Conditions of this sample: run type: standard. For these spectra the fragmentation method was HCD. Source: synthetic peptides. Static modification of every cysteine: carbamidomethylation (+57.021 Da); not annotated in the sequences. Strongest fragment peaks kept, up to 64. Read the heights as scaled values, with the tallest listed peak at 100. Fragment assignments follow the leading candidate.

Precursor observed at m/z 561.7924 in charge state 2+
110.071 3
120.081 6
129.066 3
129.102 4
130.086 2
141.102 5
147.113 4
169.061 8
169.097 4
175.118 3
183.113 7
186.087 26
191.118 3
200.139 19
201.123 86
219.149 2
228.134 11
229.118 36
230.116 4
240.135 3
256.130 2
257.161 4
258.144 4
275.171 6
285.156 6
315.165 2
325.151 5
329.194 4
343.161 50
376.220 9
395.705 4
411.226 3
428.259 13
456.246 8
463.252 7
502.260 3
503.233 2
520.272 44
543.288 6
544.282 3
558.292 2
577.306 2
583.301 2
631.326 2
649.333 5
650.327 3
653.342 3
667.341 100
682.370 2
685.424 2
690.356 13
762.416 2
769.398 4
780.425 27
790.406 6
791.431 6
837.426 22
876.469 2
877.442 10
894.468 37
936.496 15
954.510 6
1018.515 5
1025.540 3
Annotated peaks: 147.11 is y1, 275.17 is y2, 376.22 is y3, 463.25 is y4, 520.27 is y5, 667.34 is y6, 780.43 is y7, 894.47 is y8, 229.12 is b2, 343.16 is b3, 456.25 is b4, 129.10 is y1-H2O, 130.09 is y1-NH3, 257.16 is y2-H2O, 258.14 is y2-NH3, 502.26 is y5-H2O, 649.33 is y6-H2O, 762.42 is y7-H2O, 877.44 is y8-NH3, 325.15 is b3-H2O, 201.12 is a2, 315.17 is a3, 200.14 is internal LN-CO, 228.13 is internal LN, 120.08 is imm F
Best hit: DLNIFGSTQK
How sure: very strong, 99%
Monoisotopic mass: 1121.5717 Da
Share of listed intensity explained: 70%
Neutral mass: 1121.570 Da
Order not shown by the fragments: D1-L2